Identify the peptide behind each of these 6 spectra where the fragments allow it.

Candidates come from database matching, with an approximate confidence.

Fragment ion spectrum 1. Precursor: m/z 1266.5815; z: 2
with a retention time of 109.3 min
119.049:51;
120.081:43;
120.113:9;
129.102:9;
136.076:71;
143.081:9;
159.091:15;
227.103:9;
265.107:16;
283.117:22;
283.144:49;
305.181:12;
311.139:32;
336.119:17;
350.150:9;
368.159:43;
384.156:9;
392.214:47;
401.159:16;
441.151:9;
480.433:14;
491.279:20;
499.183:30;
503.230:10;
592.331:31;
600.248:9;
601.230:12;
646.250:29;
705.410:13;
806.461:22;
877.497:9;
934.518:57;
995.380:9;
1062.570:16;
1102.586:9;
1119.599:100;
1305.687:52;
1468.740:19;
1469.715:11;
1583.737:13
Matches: none found
Neutral mass: 2531.148 Da

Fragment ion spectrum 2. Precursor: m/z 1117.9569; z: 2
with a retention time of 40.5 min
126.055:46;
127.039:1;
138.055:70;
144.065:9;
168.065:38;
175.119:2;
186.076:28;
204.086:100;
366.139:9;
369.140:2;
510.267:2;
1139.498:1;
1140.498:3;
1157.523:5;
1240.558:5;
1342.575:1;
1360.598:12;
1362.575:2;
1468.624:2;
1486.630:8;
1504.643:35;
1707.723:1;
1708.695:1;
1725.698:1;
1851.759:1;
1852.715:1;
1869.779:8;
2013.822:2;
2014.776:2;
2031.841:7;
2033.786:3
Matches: no reliable match
Neutral mass: 2233.899 Da

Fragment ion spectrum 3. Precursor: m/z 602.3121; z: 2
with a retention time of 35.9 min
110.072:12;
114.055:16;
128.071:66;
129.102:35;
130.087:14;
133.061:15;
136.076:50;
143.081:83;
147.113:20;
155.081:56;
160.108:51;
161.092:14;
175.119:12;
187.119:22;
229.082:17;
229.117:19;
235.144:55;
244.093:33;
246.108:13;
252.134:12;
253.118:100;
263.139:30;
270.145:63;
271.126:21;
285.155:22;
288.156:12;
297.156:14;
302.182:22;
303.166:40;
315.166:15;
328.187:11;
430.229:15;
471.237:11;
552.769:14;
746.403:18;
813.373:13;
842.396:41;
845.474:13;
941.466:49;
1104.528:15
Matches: unassigned
Neutral mass: 1202.610 Da

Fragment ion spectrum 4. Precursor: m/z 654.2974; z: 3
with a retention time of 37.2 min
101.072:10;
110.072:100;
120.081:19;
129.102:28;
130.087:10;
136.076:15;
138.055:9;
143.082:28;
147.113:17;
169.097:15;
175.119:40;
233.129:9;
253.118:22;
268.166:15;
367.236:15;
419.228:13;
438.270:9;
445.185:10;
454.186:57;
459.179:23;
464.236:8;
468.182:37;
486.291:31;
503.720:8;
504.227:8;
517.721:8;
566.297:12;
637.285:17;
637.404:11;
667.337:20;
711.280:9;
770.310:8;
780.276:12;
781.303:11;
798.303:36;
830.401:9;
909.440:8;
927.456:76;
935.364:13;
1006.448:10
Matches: not identified
Neutral mass: 1959.870 Da

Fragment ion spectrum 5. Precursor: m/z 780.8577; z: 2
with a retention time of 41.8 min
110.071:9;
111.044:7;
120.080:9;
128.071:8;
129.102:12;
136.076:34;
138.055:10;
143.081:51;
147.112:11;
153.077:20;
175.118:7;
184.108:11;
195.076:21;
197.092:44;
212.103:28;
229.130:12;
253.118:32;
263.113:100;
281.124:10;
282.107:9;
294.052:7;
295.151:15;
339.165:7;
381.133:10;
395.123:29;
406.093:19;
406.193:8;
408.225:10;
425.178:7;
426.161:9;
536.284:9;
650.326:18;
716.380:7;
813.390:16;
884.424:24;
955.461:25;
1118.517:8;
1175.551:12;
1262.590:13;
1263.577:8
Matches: no peptide assigned
Neutral mass: 1559.701 Da

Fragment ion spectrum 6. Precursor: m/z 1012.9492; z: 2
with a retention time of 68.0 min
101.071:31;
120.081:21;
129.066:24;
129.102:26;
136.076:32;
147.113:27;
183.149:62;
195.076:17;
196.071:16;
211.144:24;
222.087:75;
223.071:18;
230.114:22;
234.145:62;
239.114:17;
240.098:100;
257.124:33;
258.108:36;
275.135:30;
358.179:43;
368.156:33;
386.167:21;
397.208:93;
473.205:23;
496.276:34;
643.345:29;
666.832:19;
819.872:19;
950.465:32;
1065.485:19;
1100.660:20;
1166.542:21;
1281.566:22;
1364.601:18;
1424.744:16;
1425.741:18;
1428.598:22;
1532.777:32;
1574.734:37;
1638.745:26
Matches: unknown
Neutral mass: 2023.884 Da

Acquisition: Species: Drosophila melanogaster. Protein cleavage by trypsin. The mass spectrometer used was Q Exactive, with HCD as the fragmentation method.